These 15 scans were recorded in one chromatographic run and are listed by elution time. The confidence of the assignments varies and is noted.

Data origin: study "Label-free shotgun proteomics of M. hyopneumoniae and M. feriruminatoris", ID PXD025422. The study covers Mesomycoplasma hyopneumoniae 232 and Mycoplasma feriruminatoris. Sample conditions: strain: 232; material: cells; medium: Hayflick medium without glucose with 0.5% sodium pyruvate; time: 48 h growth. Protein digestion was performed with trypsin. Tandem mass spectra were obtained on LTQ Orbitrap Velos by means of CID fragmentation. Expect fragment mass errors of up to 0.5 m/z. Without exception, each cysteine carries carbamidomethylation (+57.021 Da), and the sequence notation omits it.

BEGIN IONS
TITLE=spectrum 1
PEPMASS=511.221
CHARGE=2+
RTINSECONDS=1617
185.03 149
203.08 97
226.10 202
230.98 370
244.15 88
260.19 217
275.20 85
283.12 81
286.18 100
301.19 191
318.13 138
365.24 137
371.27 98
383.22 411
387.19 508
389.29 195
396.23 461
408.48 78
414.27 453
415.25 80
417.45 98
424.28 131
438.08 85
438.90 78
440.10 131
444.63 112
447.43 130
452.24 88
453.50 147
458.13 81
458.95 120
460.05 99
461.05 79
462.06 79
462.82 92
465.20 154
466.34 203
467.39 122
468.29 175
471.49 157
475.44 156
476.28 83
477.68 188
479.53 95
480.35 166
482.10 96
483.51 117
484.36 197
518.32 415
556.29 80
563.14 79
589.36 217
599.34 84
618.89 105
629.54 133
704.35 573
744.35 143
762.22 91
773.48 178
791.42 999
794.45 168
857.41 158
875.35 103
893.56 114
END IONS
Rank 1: DDSN[Deamidated]AEELK
Reliability: confident
Calculated monoisotopic mass: 1020.4247 Da; Taxon: Mesomycoplasma hyopneumoniae
Fragment annotation: y2 at 260.19, y3 at 389.29, y4 at 518.32, y5 at 589.36, y6 at 704.35, y7 at 791.42, y7²⁺ at 396.23, b2 at 230.98, b3 at 318.13, b7 at 762.22, b8 at 875.35, y3-H2O at 371.27, b7-H2O at 744.35, b8-H2O at 857.41, a2 at 203.08

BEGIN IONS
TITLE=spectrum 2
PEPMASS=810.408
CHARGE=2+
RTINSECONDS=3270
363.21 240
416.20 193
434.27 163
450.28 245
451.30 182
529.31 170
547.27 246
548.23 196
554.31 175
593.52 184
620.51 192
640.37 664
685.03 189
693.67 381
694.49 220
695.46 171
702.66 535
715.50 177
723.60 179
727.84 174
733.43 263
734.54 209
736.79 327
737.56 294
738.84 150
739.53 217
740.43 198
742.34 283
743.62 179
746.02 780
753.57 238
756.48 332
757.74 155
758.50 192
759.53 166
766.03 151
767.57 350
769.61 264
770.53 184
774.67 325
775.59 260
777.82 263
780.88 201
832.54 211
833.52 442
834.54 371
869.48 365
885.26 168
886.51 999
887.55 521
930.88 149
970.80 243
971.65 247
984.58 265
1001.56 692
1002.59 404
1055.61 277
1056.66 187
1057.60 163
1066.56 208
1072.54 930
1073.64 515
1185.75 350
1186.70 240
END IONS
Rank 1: SQFALADFNANHRK picked at isotope +1
Reliability: confident
Calculated monoisotopic mass: 1617.8012 Da; Taxon: Mesomycoplasma hyopneumoniae
Fragment annotation: y4 at 554.31, y6 at 739.53, y7 at 886.51, y8 at 1001.56, y9 at 1072.54, y10 at 1185.75, y10²⁺ at 593.52, y12²⁺ at 702.66, b3 at 363.21, b4 at 434.27, b5 at 547.27, b7 at 733.43, b4-H2O at 416.20, b5-H2O at 529.31, y7 13C at 887.55, y8 13C at 1002.59, y9 13C at 1073.64, y10 13C at 1186.70

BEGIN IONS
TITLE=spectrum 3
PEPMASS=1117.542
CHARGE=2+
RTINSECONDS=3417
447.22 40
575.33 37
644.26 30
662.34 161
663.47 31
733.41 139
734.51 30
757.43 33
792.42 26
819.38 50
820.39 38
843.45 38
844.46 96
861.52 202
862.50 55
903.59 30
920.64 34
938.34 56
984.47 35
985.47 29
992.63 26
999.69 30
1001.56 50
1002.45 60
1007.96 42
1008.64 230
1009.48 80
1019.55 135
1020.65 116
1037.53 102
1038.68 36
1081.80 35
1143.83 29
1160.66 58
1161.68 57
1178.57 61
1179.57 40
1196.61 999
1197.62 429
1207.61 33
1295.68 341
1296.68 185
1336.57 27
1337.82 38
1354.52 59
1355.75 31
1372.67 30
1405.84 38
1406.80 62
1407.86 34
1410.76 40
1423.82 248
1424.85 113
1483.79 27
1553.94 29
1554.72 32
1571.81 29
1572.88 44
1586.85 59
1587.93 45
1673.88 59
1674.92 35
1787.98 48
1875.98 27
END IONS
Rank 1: SLSASNSYQVSTFQASQTQAK picked at isotope +1
Reliability: confident
Calculated monoisotopic mass: 2232.0659 Da; Taxon: Mesomycoplasma hyopneumoniae
Fragment annotation: y4 at 447.22, y5 at 575.33, y6 at 662.34, y7 at 733.41, y8 at 861.52, y9 at 1008.64, y11 at 1196.61, y12 at 1295.68, y13 at 1423.82, y14 at 1586.85, y15 at 1673.88, y16 at 1787.98, b10 at 1037.53, b13 at 1372.67, b15 at 1571.81, y8-H2O at 843.45, y8-NH3 at 844.46, y11-H2O at 1178.57, y13-H2O at 1405.84, y13-NH3 at 1406.80, b8-H2O at 792.42, b10-H2O at 1019.55, b12-H2O at 1207.61, b14-NH3 at 1483.79, b15-NH3 at 1554.72, y6 13C at 663.47, y7 13C at 734.51, y8 13C at 862.50, y9 13C at 1009.48, b10 13C at 1038.68, y11 13C at 1197.62, y12 13C at 1296.68, y13-NH3 13C at 1407.86, y13 13C at 1424.85, y14 13C at 1587.93, y15 13C at 1674.92

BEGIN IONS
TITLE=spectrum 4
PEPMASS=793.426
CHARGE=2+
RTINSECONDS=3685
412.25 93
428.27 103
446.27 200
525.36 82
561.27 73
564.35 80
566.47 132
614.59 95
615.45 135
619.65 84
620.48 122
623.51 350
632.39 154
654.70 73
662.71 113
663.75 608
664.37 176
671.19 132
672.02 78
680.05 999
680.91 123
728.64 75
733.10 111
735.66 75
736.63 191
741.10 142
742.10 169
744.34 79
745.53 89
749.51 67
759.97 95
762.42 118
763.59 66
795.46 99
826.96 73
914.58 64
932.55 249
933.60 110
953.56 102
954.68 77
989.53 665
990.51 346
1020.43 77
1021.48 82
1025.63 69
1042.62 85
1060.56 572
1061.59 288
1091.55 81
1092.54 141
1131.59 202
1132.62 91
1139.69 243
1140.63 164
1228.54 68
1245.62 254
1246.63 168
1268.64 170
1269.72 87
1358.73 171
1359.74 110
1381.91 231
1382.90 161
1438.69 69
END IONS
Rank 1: IIINAAGHYADEIGK picked at isotope +1
Reliability: confident
Calculated monoisotopic mass: 1583.8308 Da; Taxon: Mesomycoplasma hyopneumoniae
Fragment annotation: y4 at 446.27, y5 at 561.27, y6 at 632.39, y7 at 795.46, y8 at 932.55, y9 at 989.53, y10 at 1060.56, y11 at 1131.59, y11²⁺ at 566.47, y12 at 1245.62, y12²⁺ at 623.51, y13 at 1358.73, y13²⁺ at 680.05, y14²⁺ at 736.63, b5 at 525.36, b9 at 953.56, b11 at 1139.69, b12 at 1268.64, b13 at 1381.91, b14 at 1438.69, y4-H2O at 428.27, y8-H2O at 914.58, y12-NH3 at 1228.54, y8 13C at 933.60, b9 13C at 954.68, y9 13C at 990.51, y10 13C at 1061.59, y11 13C at 1132.62, b11 13C at 1140.63, y12 13C at 1246.63, b12 13C at 1269.72, y13 13C at 1359.74, b13 13C at 1382.90

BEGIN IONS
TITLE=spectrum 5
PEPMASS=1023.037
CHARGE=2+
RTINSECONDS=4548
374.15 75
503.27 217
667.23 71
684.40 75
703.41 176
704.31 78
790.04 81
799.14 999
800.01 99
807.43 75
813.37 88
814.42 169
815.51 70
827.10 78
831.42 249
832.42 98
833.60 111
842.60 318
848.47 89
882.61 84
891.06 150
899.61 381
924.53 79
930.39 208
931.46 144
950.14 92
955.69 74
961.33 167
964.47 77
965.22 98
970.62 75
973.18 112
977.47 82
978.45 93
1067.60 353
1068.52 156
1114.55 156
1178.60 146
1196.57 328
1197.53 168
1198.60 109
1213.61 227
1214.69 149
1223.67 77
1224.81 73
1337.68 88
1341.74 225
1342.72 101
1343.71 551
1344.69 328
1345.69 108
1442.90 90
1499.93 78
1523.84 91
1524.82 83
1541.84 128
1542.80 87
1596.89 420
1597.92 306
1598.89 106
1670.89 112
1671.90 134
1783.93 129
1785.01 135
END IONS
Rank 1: VFNSPGVFEHVQSIEINK picked at isotope +1
Reliability: confident
Calculated monoisotopic mass: 2043.0425 Da; Taxon: Mesomycoplasma hyopneumoniae
Fragment annotation: y3 at 374.15, y4 at 503.27, y6 at 703.41, y9 at 1067.60, y10 at 1196.57, y11 at 1343.71, y12 at 1442.90, y13 at 1499.93, y14 at 1596.89, y14²⁺ at 799.14, y15²⁺ at 842.60, y16²⁺ at 899.61, y17²⁺ at 973.18, b8 at 848.47, b9 at 977.47, b10 at 1114.55, b11 at 1213.61, b12 at 1341.74, b14 at 1541.84, b15 at 1670.89, b16 at 1783.93, y7-H2O at 813.37, y7-NH3 at 814.42, y10-H2O at 1178.60, y14-H2O²⁺ at 790.04, y15-H2O²⁺ at 833.60, b7-NH3 at 684.40, b14-H2O at 1523.84, b15-H2O²⁺ at 827.10, b8-NH3 or y7 at 831.42, y6 13C at 704.31, y7-NH3 13C at 815.51, y9 13C at 1068.52, y10 13C at 1197.53, b11 13C at 1214.69, b12 13C at 1342.72, y11 13C at 1344.69, b14-H2O 13C at 1524.82, b14 13C at 1542.80, y14 13C at 1597.92, b15 13C at 1671.90, b16 13C at 1785.01

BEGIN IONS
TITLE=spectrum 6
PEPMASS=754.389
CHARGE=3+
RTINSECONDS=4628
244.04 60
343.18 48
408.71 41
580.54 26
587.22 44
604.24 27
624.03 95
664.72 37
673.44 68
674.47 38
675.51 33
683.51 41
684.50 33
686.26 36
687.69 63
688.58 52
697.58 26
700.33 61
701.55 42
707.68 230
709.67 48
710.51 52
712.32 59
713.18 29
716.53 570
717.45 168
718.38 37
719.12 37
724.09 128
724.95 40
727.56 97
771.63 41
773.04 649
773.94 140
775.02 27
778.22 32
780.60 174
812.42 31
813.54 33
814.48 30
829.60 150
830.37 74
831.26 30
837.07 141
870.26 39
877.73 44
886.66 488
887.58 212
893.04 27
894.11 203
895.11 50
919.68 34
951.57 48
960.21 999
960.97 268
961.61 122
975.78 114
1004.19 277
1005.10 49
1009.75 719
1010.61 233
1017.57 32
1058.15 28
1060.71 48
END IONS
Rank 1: N[Deamidated]QVFNILGQSQNTPQYRPR
Reliability: likely
Close rivals: NQ[Deamidated]VFNILGQSQNTPQYRPR (unlikely)
Fragment annotation for the leading candidate: y9²⁺ at 580.54, y10²⁺ at 624.03, y12²⁺ at 716.53, y13²⁺ at 773.04, y14²⁺ at 829.60, y15²⁺ at 886.66, y16²⁺ at 960.21, y17²⁺ at 1009.75, b2 at 244.04, b3 at 343.18, b5 at 604.24, y12-H2O²⁺ at 707.68

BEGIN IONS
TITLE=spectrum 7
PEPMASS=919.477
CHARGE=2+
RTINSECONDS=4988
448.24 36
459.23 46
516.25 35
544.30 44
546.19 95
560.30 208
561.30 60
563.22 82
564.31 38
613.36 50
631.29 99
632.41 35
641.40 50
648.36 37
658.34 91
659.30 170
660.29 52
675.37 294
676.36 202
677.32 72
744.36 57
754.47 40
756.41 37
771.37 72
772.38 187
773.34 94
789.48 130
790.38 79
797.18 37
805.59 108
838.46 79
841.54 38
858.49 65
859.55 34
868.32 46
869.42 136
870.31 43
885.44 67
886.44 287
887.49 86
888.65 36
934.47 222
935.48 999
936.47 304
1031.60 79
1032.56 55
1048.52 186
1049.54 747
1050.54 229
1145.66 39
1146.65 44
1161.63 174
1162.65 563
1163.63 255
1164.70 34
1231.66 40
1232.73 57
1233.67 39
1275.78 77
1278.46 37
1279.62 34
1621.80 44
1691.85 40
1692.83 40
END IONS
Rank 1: LDYGNILNPYN[Deamidated]TQLAK
Reliability: probable
Calculated monoisotopic mass: 1836.9258 Da; Taxon: Mesomycoplasma hyopneumoniae
Fragment annotation: y4 at 459.23, y5 at 560.30, y6 at 675.37, y7 at 838.46, y8 at 935.48, y9 at 1049.54, y10 at 1162.65, y11 at 1275.78, y14²⁺ at 805.59, b5 at 563.22, b6 at 676.36, b7 at 789.48, b10 at 1163.63, b15 at 1691.85, y9-H2O at 1031.60, b5-NH3 at 546.19, b6-NH3 at 659.30, b7-H2O at 771.37, b7-NH3 at 772.38, b8-H2O at 885.44, b8-NH3 at 886.44, b10-NH3 at 1146.65, a6 at 648.36, b6-H2O or y6-NH3 at 658.34, y5 13C at 561.30, b5 13C at 564.31, b6-NH3 13C at 660.29, b6 13C at 677.32, b7-NH3 13C at 773.34, b7 13C at 790.38, b8-NH3 13C at 887.49, y8 13C at 936.47, y9 13C at 1050.54, b10 13C at 1164.70, b15 13C at 1692.83

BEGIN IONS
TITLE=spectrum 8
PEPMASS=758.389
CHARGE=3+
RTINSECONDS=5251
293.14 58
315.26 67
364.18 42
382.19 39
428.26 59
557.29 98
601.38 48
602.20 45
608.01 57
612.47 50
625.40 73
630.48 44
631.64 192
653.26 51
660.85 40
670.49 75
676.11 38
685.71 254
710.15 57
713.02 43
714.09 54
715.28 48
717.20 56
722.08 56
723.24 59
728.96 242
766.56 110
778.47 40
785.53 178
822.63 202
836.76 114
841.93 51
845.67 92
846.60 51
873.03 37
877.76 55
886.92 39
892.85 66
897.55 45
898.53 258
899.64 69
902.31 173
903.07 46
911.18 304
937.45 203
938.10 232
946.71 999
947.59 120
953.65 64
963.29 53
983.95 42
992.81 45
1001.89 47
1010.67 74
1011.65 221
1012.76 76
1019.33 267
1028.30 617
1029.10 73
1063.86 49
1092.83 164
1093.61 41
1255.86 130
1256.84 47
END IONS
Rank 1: ASIETGAPILVHTQLGTMAYEA
Reliability: confident
Calculated monoisotopic mass: 2272.1409 Da; Taxon: Mesomycoplasma hyopneumoniae
Fragment annotation: y3 at 382.19, y12²⁺ at 660.85, y15²⁺ at 822.63, b7 at 630.48, b10 at 953.65, b15²⁺ at 766.56, b17²⁺ at 845.67, b18²⁺ at 911.18, b19²⁺ at 946.71, b20²⁺ at 1028.30, b17-H2O²⁺ at 836.76, y18²⁺ or b19-H2O²⁺ at 937.45, b21²⁺ or y21-H2O²⁺ at 1092.83

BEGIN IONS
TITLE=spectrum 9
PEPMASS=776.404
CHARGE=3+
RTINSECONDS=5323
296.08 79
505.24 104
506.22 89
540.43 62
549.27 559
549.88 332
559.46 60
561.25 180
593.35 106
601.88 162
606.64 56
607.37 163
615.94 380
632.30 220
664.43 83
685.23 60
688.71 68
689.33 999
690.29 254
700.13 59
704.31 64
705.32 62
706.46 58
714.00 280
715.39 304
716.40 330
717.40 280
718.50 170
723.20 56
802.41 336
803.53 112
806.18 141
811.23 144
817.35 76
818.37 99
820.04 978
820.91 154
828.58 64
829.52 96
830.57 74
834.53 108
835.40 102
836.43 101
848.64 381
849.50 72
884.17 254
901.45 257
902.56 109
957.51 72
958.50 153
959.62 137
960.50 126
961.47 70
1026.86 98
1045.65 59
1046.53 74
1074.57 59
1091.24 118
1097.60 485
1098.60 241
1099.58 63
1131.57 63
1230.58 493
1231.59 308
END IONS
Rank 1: GEYGFHGVNIGVPVVLGAN[Deamidated]GIEK
Reliability: probable
Calculated monoisotopic mass: 2326.1957 Da; Taxon: Mesomycoplasma hyopneumoniae
Fragment annotation: y5 at 561.25, y6 at 632.30, y7 at 689.33, y8 at 802.41, y9 at 901.45, y11 at 1097.60, y11²⁺ at 549.27, b10 at 1074.57, b11 at 1131.57, b12 at 1230.58, b12²⁺ at 615.94, b13²⁺ at 664.43, b14²⁺ at 714.00, b16²⁺ at 820.04, b17²⁺ at 848.64, b18²⁺ at 884.17, b21²⁺ at 1026.86, b22²⁺ at 1091.24, y11-H2O²⁺ at 540.43, a10 at 1046.53, y7 13C at 690.29, y8 13C at 803.53, y9 13C at 902.56, y11 13C at 1098.60, b12 13C at 1231.59

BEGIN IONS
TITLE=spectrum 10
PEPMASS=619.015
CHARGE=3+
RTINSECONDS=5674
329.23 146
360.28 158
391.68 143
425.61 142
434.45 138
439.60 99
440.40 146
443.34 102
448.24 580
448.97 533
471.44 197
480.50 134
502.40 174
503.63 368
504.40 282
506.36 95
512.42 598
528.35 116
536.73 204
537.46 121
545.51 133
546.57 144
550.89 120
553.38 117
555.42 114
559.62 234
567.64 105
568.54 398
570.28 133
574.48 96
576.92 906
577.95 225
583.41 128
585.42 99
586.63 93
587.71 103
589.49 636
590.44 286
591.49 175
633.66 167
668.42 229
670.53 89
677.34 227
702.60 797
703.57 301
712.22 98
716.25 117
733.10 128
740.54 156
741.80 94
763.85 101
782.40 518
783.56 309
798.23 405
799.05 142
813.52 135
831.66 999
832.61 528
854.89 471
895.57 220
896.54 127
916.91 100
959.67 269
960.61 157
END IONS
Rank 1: ATRPELNLQEISEILK picked at isotope +1
Reliability: likely
Close rivals: ATRPELNLQ[Deamidated]EISEILK (unlikely)
Taxon: Mesomycoplasma hyopneumoniae
Fragment annotation for the leading candidate: y4 at 502.40, y5 at 589.49, y6 at 702.60, y7 at 831.66, y8 at 959.67, y8²⁺ at 480.50, b3 at 329.23, b5 at 555.42, b7 at 782.40, b8 at 895.57, b8²⁺ at 448.24, b9²⁺ at 512.42, b10²⁺ at 576.92, b11²⁺ at 633.66, b14²⁺ at 798.23, b15²⁺ at 854.89, y5 13C at 590.44, y6 13C at 703.57, b7 13C at 783.56, y7 13C at 832.61, b8 13C at 896.54, y8 13C at 960.61

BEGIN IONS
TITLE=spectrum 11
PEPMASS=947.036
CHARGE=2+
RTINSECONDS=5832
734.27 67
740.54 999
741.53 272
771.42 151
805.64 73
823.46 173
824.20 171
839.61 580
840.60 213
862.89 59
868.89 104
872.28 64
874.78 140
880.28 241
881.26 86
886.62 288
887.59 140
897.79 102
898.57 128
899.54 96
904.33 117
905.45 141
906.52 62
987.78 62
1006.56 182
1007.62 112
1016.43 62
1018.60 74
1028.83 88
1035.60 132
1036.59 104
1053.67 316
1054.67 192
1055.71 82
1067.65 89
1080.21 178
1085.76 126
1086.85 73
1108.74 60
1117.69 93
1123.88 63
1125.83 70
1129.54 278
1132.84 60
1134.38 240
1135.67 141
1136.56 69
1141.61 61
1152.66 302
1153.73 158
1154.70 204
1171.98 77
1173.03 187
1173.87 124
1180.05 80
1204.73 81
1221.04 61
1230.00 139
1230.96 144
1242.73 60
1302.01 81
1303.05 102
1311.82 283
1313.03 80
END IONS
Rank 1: IANYEFTTLVPQLGVVK picked at isotope +1
Reliability: likely
Close rivals: IAN[Deamidated]YEFTTLVPQLGVVK (unlikely)
Fragment annotation for the leading candidate: y7 at 740.54, y8 at 839.61, y10 at 1053.67, y11 at 1154.70, y12 at 1302.01, b10 at 1152.66, b10-NH3 at 1135.67, y7 13C at 741.53, y8 13C at 840.60, y10 13C at 1054.67, b10-NH3 13C at 1136.56, b10 13C at 1153.73

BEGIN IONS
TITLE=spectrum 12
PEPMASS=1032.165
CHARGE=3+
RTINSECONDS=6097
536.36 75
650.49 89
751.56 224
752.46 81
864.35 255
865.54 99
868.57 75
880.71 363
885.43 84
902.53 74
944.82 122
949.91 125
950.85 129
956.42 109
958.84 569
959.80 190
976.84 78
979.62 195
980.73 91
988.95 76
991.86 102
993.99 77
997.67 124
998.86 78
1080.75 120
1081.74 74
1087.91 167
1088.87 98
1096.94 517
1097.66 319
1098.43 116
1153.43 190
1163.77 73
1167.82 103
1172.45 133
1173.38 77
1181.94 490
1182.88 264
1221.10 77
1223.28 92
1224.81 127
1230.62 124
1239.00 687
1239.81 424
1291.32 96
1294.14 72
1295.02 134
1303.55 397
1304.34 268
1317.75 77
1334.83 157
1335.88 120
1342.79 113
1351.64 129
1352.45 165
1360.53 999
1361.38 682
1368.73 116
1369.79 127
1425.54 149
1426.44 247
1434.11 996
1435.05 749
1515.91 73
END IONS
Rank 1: NLFNEN[Deamidated]GLEFRPFFGSGSTDITNFQNK
Reliability: likely
Close rivals: NLFNENGLEFRPFFGSGSTDITNFQNK picked at isotope +1 (unlikely)
Fragment annotation for the leading candidate: y4 at 536.36, y5 at 650.49, y6 at 751.56, y8 at 979.62, y9 at 1080.75, y10 at 1167.82, y11 at 1224.81, y13 at 1368.73, y14 at 1515.91, y16²⁺ at 880.71, y17²⁺ at 958.84, y19²⁺ at 1096.94, y20²⁺ at 1153.43, y21²⁺ at 1181.94, y22²⁺ at 1239.00, y23²⁺ at 1303.55, y24²⁺ at 1360.53, y25²⁺ at 1434.11, b22²⁺ at 1223.28, b8-H2O at 885.43, b11-H2O at 1317.75, b21-H2O²⁺ at 1163.77, b14²⁺ or y7 at 864.35, y6 13C at 752.46, y8 13C at 980.73, y9 13C at 1081.74

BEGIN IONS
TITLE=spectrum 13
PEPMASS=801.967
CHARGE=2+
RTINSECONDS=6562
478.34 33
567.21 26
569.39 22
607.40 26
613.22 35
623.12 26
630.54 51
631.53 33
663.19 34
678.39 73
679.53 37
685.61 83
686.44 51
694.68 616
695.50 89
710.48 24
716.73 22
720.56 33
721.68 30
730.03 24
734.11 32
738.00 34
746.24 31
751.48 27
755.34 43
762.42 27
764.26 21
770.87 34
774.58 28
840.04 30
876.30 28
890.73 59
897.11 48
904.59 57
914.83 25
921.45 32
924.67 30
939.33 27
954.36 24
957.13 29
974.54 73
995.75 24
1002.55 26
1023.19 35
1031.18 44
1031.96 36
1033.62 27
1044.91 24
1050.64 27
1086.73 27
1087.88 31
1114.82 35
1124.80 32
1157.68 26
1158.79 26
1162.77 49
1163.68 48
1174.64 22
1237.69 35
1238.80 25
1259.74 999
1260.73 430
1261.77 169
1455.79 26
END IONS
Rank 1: TLKPEEILAEIFAK picked at isotope +1
Reliability: confident
Calculated monoisotopic mass: 1600.9076 Da; Taxon: Mesomycoplasma hyopneumoniae
Fragment annotation: y4 at 478.34, y5 at 607.40, y6 at 678.39, y8 at 904.59, y9 at 1033.62, y10 at 1162.77, y11 at 1259.74, y12²⁺ at 694.68, b5 at 569.39, b8 at 924.67, b9 at 995.75, b10 at 1124.80, b11 at 1237.69, b13 at 1455.79, y7-NH3 at 774.58, y12-H2O²⁺ at 685.61, y6 13C at 679.53, b11 13C at 1238.80, y11 13C at 1260.73

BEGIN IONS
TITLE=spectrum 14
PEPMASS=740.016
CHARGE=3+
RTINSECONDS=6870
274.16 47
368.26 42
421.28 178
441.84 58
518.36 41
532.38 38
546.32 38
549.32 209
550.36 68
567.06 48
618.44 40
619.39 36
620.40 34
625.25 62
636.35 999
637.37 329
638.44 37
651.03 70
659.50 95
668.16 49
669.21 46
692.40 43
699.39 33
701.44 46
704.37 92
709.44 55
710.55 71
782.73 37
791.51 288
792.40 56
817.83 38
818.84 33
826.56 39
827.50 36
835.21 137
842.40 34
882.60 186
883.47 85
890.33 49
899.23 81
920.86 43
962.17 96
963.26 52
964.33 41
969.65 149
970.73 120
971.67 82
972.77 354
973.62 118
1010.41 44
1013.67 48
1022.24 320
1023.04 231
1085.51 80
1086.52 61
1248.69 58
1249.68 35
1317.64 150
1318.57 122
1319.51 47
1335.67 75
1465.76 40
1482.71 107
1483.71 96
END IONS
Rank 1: LYTWYDNEYSFVSQFVR picked at isotope +1
Reliability: probable
Close rivals: LYTWYDN[Deamidated]EYSFVSQFVR (unlikely)
Calculated monoisotopic mass: 2216.0215 Da; Taxon: Mesomycoplasma hyopneumoniae
Fragment annotation for the leading candidate: y2 at 274.16, y3 at 421.28, y4 at 549.32, y5 at 636.35, y6²⁺ at 368.26, y7 at 882.60, y7²⁺ at 441.84, y8 at 969.65, y9²⁺ at 567.06, b6 at 842.40, b8 at 1085.51, b9 at 1248.69, b10 at 1335.67, b11 at 1482.71, b12²⁺ at 791.51, b13²⁺ at 835.21, b14²⁺ at 899.23, b15²⁺ at 972.77, b16²⁺ at 1022.24, y4-NH3 at 532.38, y5-H2O at 618.44, y15-H2O²⁺ at 962.17, b4-H2O at 546.32, b5-H2O at 709.44, b10-H2O at 1317.64, b10-H2O²⁺ at 659.50, a5 at 699.39, y4 13C at 550.36, y5 13C at 637.37, y7 13C at 883.47, b8 13C at 1086.52, b9 13C at 1249.68, b10-H2O 13C at 1318.57, b11 13C at 1483.71

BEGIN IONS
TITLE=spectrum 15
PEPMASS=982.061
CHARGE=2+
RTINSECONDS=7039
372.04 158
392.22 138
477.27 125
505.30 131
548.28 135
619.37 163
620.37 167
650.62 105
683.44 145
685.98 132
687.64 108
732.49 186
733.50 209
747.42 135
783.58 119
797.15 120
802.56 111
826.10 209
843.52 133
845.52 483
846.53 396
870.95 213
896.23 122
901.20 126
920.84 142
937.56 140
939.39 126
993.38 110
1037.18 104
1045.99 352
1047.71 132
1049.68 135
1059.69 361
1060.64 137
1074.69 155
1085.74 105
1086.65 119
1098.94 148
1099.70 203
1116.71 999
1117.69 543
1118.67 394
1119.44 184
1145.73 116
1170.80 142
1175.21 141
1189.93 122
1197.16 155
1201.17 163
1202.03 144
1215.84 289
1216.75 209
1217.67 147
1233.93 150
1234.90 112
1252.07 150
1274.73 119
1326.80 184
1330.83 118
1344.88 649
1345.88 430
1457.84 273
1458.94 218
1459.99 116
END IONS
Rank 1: YIDIIEVGTILLASEGKK picked at isotope +1
Reliability: confident
Calculated monoisotopic mass: 1961.1085 Da; Taxon: Mesomycoplasma hyopneumoniae
Fragment annotation: y5 at 548.28, y6 at 619.37, y7 at 732.49, y8 at 845.52, y10 at 1059.69, y11 at 1116.71, y12 at 1215.84, y13 at 1344.88, y14 at 1457.84, y16²⁺ at 843.52, b3 at 392.22, b4 at 505.30, b6 at 747.42, a4 at 477.27, y11-NH3 or b10-H2O at 1099.70, y10 13C at 1060.64, y12 13C at 1216.75, y13 13C at 1345.88, y14 13C at 1458.94